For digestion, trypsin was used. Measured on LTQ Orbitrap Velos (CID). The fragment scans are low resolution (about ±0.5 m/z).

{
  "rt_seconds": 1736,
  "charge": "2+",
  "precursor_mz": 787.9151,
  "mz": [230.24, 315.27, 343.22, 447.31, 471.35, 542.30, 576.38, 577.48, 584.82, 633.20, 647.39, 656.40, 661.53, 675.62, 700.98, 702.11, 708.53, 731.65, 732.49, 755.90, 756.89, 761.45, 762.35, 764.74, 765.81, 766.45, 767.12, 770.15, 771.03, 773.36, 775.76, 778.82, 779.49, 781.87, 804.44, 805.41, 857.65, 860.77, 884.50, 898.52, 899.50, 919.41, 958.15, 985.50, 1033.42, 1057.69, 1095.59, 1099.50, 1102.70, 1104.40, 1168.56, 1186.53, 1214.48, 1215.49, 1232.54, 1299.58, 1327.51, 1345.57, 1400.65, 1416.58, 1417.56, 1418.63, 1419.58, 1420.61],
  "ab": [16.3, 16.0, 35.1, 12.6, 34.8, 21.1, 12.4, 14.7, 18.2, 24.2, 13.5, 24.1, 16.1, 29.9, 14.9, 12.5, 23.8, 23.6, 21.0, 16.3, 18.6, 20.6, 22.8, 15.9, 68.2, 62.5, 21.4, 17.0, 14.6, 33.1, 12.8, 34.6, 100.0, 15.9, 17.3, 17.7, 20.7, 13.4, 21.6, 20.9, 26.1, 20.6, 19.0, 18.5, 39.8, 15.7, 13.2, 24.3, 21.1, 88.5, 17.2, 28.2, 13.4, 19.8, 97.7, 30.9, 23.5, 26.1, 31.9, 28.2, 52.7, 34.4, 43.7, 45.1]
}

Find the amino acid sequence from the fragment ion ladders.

Precursor m/z 787.9151, charge 2+, neutral mass 1573.816 Da.

The y series is read from the C-terminus and starts from water plus a proton (19.018):
y? 919.41: +900.39 = a gap that this step does not resolve
y? 1033.42: +114.01 = N
y? 1104.40: +70.98 = A
y? 1232.54: +128.14 = Q
From: last y ion; to: whole peptide (MH+); difference: 342.28 = L/I with the terminal +229.16

From a start of one proton (1.007), the b ions read from the N-terminal end:
b1 343.22: +342.21 = L/I with the terminal +229.16
b2 471.35: +128.13 = Q
b3 542.30: +70.95 = A
b4 656.40: +114.10 = N
b5 884.50: +228.10 = C(+125.05)
b6 985.50: +101.00 = T
b7 1099.50: +114.00 = N
b8 1186.53: +87.03 = S
b9 1299.58: +113.05 = L/I
b10 1400.65: +101.07 = T
Last b ion to whole peptide (MH+, less water): 156.16 = R

Sequence matched: [TMT6plex]-LQANC[Nethylmaleimide]TNSITR (theoretical mass 1573.809 Da). Telling L from I takes more than these masses.

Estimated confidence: 99%
Fragment matches:
- a1, 315.27
- b1, 343.22
- b2, 471.35
- b3, 542.30
- b4, 656.40
- precursor-18^2, 778.82
- b5, 884.50
- y7, 919.41
- b6, 985.50
- y8, 1033.42
- b7, 1099.50
- y9, 1104.40
- b8-18, 1168.56
- b8, 1186.53
- y10-18, 1214.48
- y10-17, 1215.49
- y10, 1232.54
- b9, 1299.58
- b10, 1400.65